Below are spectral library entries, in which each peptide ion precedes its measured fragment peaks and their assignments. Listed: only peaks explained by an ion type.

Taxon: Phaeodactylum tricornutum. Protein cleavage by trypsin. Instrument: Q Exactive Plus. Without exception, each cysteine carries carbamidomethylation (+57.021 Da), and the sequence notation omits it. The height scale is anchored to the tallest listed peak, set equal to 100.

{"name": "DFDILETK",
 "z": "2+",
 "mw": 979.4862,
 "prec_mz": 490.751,
 "moz": [74.06,84.04,84.08,86.10,88.04,102.06,120.08,129.10,130.09,147.11,201.12,215.14,229.12,230.15,235.11,243.13,248.16,263.10,342.20,359.19,377.20,378.13,603.37,718.39],
 "rel": [6,12,21,100,8,6,52,30,9,14,11,6,8,4,74,6,18,10,3,9,6,5,5,15],
 "assignment": ["T immonium","E-H2O immonium","K-NH3 immonium","L/I immonium","a(1)","E immonium","F immonium","y(1)-H2O","y(1)-NH3","y(1)","DI-CO internal","LE-CO internal","DI internal","y(2)-H2O","a(2)","LE internal","y(2)","b(2)","DIL internal","y(3)-H2O","y(3)","b(3)","y(5)","y(6)"]}
ID confidence: confident

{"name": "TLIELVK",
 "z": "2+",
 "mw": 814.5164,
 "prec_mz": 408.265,
 "moz": [72.08,74.06,84.04,84.08,86.10,129.10,130.09,147.11,187.14,199.18,215.14,227.17,243.13,246.18,356.22,359.26,470.30,488.31,601.39],
 "rel": [9,11,5,8,100,13,5,9,57,12,11,5,15,7,11,5,2,5,13],
 "assignment": ["V immonium","a(1)","E-H2O immonium","K-NH3 immonium","L/I immonium","y(1)-H2O","y(1)-NH3","y(1)","a(2)","LI-CO internal","b(2)","LI internal","IE internal","y(2)","LIE internal","y(3)","y(4)-H2O","y(4)","y(5)"]}
ID confidence: confident